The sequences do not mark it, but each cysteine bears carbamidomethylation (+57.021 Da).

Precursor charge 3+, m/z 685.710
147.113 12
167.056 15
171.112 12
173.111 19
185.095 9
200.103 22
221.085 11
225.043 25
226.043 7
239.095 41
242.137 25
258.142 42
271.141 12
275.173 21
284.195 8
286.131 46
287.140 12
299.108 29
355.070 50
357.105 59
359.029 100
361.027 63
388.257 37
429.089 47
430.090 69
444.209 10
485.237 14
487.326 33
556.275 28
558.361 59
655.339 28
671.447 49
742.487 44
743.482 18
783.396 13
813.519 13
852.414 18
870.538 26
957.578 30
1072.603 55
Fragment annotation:
- 147.113: y_1 +K
- 275.173: y_2 +Q
- 388.257: y_3 +L
- 487.326: y_4 +V
- 558.361: y_5 +A
- 671.447: y_6 +L
- 742.487: y_7 +A
- 813.519: y_8 +A
- 870.538: y_9 +G
- 957.578: y_10 +S
- 1072.603: y_11 +D
- 485.237: b_5
- 556.275: b_6 +A
- 655.339: b_7 +V
- 783.396: b_8 +Q
- 852.414: b_9-H2O
- 258.142: a_3
- 171.112: int. GI
- 200.103: int. AQ
- 271.141: int. AQA
- 284.195: int. LAV
- 444.209: int. QSID
Possible identities:
1) DGIAQAVQSIDSGAALAVLQK (confidence 0.99)
Mods: none
Calculated monoisotopic mass: 2054.1008 Da
Intensity explained: 48%
Cleavages seen: 15 of 20
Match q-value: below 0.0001
From protein: Anthranilate phosphoribosyltransferase (trpD, Q57CZ9)
Location: 309-329
Observed mass: 2054.108 Da

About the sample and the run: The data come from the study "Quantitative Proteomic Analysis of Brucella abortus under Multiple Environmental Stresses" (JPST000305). Origin (species): Brucella abortus. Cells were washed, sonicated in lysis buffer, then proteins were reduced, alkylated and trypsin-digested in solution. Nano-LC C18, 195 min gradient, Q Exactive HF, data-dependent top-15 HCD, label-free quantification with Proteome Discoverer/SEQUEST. The sample: strain: 104-M; material: cells. Digestion: trypsin.